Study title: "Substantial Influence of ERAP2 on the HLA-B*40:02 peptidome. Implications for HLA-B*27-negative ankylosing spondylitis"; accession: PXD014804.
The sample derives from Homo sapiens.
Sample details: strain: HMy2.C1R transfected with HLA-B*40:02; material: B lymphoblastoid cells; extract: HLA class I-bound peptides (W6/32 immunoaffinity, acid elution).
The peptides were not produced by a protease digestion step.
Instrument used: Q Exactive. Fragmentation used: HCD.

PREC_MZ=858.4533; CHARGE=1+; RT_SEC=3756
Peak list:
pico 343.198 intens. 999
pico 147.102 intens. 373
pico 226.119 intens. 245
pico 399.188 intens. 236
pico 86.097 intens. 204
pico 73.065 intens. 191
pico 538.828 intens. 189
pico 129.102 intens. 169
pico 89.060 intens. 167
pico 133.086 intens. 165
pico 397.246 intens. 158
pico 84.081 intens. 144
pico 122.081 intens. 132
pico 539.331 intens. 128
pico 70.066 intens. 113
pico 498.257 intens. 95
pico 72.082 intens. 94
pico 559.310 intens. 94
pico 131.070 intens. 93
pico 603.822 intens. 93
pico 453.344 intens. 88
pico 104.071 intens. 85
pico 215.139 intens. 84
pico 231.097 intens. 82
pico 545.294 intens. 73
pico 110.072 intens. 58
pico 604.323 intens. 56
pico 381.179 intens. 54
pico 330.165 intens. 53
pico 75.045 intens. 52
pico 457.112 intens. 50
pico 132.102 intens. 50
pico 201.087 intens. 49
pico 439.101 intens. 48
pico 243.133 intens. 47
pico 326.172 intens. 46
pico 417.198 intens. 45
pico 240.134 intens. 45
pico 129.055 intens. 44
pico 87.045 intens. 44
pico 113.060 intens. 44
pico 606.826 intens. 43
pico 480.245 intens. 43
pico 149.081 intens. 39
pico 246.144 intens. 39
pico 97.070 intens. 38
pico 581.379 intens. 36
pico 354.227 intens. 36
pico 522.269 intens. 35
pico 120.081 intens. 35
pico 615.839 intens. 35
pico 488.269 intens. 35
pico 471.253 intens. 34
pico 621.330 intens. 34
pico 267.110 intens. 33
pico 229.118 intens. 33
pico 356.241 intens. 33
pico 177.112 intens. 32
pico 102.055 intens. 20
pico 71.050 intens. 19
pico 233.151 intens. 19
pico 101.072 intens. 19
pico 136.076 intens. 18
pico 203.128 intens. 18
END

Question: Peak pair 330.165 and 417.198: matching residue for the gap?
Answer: The observed gap, 87.033, agrees with the residue mass of serine (S), 87.032.

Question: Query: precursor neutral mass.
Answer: 857.446 Da, which is the difference m/z − 1.00728 multiplied by 1.

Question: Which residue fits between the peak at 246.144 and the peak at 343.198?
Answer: The two peaks differ by 97.054; this matches proline (P), residue mass 97.053.

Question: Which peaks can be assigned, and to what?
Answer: 70.066 imm. P, 72.082 imm. V, 101.072 imm. Q, 102.055 imm. E, 231.097 b2, 246.144 y2, 330.165 b3, 343.198 y3, 399.188 b4-H2O, 417.198 b4, 498.257 b5-H2O

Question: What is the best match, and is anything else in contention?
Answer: TEVSVPQV (90%); alternatively DLTSVPNL (10%)
More than one peptide fits the precursor and some of the fragments.

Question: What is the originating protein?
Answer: Poly(A) polymerase alpha (PAPOLA, P51003), residues 574 to 581.